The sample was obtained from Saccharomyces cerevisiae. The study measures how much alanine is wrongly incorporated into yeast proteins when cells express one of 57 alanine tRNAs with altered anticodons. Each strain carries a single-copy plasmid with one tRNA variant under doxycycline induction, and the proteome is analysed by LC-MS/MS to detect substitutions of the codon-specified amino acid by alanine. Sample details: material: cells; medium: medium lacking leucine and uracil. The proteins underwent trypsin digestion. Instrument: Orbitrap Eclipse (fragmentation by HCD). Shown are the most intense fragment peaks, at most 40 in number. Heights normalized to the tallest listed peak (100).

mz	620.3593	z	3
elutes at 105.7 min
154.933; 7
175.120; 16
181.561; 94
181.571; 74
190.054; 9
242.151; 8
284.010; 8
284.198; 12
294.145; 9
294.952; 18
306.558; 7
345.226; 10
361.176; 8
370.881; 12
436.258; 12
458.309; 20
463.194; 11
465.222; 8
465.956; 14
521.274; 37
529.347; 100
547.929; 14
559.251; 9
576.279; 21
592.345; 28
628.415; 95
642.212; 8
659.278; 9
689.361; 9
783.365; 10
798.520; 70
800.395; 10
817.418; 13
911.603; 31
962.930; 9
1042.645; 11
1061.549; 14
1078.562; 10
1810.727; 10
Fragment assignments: 175.120 (y1+) | 345.226 (y2+) | 458.309 (y3+) | 529.347 (y4+) | 628.415 (y5+) | 798.520 (y6+) | 911.603 (y7+) | 1042.645 (y8+) | 463.194 (b4+) | 576.279 (b5+) | 689.361 (b6+) | 817.418 (b7+) | 1061.549 (b9+) | 559.251 (b5-NH3+) | 800.395 (b7-NH3+) | 242.151 (internal LQ) | 284.198 (internal LK(+42.01))
Potential peptides:
  FSNNILQMLK(+42.01)VALK(+42.01)R | probable
PTMs: acetylation on K10 and acetylation on K14
Mass error: +3.3 ppm
Cleavages seen: 11 of 14
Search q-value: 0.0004
Species: Saccharomyces cerevisiae